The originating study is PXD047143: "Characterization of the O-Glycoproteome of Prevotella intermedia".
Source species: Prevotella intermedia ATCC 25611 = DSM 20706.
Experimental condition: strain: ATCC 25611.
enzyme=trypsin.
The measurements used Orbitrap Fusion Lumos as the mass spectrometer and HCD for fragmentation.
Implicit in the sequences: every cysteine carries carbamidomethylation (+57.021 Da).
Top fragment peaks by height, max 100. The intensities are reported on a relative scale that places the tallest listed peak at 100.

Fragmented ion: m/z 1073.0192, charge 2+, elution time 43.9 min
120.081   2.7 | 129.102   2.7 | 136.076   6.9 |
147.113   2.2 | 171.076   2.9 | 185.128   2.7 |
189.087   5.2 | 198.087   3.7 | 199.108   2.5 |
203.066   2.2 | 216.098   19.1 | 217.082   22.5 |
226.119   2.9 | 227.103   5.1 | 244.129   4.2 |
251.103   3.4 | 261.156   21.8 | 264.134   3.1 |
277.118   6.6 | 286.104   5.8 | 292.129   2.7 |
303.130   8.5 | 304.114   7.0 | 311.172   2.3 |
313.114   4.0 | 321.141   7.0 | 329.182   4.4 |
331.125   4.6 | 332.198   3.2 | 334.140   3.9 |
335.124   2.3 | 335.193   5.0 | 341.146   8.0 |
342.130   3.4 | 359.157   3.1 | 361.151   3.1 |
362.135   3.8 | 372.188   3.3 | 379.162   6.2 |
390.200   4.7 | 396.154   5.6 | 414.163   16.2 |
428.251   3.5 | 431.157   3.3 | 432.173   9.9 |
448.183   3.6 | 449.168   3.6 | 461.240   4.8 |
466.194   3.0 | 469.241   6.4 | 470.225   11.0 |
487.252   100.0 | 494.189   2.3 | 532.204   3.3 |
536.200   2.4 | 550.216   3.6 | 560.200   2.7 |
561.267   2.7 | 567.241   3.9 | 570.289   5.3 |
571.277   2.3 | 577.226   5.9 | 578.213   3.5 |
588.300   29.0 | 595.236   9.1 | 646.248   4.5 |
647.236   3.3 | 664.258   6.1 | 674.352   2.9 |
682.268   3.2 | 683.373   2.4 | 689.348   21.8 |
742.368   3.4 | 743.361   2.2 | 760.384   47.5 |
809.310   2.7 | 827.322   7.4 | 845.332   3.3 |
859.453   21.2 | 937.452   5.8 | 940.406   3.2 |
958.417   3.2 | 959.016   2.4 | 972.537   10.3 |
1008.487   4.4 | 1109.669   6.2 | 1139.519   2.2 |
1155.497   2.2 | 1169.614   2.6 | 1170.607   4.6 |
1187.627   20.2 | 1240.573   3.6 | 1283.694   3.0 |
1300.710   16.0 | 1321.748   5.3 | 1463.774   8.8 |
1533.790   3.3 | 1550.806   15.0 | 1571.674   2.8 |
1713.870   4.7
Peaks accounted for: 129.102 = y(1)-H2O | 136.076 = imm Y | 147.113 = y(1) | 189.087 = a(2) | 198.087 = internal SQ-H2O | 199.108 = internal TP | 203.066 = internal DS | 216.098 = internal SQ | 217.082 = b(2) | 227.103 = internal PE | 244.129 = y(2)-NH3 | 251.103 = internal YS | 261.156 = y(2) | 264.134 = internal QY-CO | 286.104 = b(3)-H2O | 292.129 = internal QY | 304.114 = b(3) | 311.172 = internal LNT-H2O | 313.114 = internal DSQ-H2O | 329.182 = internal LNT | 331.125 = internal DSQ | 341.146 = internal PEN | 361.151 = internal SQY-H2O | 372.188 = y(3)-H2O | 379.162 = internal SQY | 390.200 = y(3) | 414.163 = b(4)-H2O | 428.251 = internal NTLV | 432.173 = b(4) | 466.194 = internal SQYS | 469.241 = y(4)-H2O | 470.225 = y(4)-NH3 | 487.252 = y(4) | 494.189 = internal DSQY | 567.241 = a(5) | 570.289 = y(5)-H2O | 571.277 = y(5)-NH3 | 577.226 = b(5)-H2O | 578.213 = b(5)-NH3 | 588.300 = y(5) | 595.236 = b(5) | 664.258 = b(6)-H2O | 682.268 = b(6) | 689.348 = y(6) | 742.368 = y(7)-H2O | 743.361 = y(7)-NH3 | 760.384 = y(7) | 827.322 = b(7)-H2O | 845.332 = b(7) | 859.453 = y(8) | 940.406 = b(8)-H2O | 958.417 = b(8) | 972.537 = y(9) | 1155.497 = b(10)-H2O | 1169.614 = y(11)-H2O | 1170.607 = y(11)-NH3 | 1187.627 = y(11) | 1283.694 = y(12)-NH3 | 1300.710 = y(12) | 1463.774 = y(13) | 1533.790 = y(14)-NH3 | 1550.806 = y(14) | 1713.870 = y(15)
Sequence: TDSQYSYLNTLVATTPENK (0.99)
Molecular formula: C93H145N23O35 | Explained intensity: 81% | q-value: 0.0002 | Neutral mass: 2144.024 Da | Stretches of unproven order: T1-D2, N9-T10